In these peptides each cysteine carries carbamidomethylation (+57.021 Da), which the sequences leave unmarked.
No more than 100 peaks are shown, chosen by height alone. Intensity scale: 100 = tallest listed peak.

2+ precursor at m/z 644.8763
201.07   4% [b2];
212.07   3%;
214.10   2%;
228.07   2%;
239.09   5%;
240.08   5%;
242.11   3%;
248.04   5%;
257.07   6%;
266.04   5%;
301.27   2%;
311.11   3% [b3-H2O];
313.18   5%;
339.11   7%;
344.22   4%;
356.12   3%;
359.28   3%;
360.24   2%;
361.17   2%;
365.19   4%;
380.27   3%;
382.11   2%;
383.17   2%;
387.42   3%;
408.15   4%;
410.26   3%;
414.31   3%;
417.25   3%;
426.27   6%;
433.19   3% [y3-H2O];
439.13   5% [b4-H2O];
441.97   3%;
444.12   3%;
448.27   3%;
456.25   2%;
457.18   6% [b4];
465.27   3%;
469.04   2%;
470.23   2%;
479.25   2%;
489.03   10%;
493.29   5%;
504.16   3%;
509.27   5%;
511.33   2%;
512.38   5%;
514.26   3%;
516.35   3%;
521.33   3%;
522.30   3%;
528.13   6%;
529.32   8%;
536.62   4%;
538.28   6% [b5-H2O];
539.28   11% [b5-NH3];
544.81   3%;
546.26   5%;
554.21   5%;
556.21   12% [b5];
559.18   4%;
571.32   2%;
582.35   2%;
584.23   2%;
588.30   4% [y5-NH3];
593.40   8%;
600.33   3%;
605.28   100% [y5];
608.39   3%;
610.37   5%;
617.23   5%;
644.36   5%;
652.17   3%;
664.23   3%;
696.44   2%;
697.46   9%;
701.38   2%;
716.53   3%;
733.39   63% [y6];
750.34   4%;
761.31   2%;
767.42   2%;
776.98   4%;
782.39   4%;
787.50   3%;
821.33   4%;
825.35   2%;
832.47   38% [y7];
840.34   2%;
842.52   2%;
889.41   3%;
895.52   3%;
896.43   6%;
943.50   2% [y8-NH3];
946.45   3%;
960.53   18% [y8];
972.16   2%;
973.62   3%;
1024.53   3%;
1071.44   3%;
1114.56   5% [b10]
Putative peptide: SLQQVKPGYIR
Certainty: secure
Mods: none; Formula: C58H97N17O16; Calculated mass: 1287.7299 Da; Backbone bonds with an ion: 6 of 10; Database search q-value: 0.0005

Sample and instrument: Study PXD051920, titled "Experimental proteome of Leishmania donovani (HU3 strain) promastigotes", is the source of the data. The origin of the sample is Leishmania donovani. Deep proteome profiling of Leishmania donovani HU3 promastigotes used for proteogenomic re-annotation of the genome, including new protein-coding genes, N-terminal extensions and post-translational modifications. A single cultured sample was digested by different procedures (S-Trap or in-gel, trypsin or chymotrypsin) and analysed by LC-MS/MS; there are no experimental groups. Cleaved with trypsin. Spectra from LTQ Orbitrap Velos. Fragment masses are of low resolution, good to about 0.5 m/z.